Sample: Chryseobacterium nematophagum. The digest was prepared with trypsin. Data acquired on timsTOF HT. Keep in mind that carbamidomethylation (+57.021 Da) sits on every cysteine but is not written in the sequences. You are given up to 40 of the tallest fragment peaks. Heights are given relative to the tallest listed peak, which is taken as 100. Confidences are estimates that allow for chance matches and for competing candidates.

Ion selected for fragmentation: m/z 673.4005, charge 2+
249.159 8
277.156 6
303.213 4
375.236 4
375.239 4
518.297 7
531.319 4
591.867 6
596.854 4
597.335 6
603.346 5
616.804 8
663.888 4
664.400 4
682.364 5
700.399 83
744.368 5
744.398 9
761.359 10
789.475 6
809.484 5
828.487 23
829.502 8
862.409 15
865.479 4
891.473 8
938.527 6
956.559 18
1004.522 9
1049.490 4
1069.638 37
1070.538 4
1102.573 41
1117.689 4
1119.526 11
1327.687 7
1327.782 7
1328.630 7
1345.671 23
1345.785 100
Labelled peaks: 375.236 = y3 +LSR; 603.346 = y5 +LD; 700.399 = y6 +P; 828.487 = y7 +K; 956.559 = y8 +Q; 1069.638 = y9 +L; 591.867 = y10++ +I; 277.156 = b2 +YI; 518.297 = b4 +LQ; 249.159 = a2; 664.400 = parent-H2O++; 1345.785 = parent
Rank 1: YILQKPLDLSR (confidence 0.99)
Mods: none; Calculated mass: 1344.7765 Da; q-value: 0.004; Measured neutral mass: 1344.786 Da; Peptide ends: one end was not made by the enzyme; Residues whose order the peaks leave open: L7-D8, L9-R11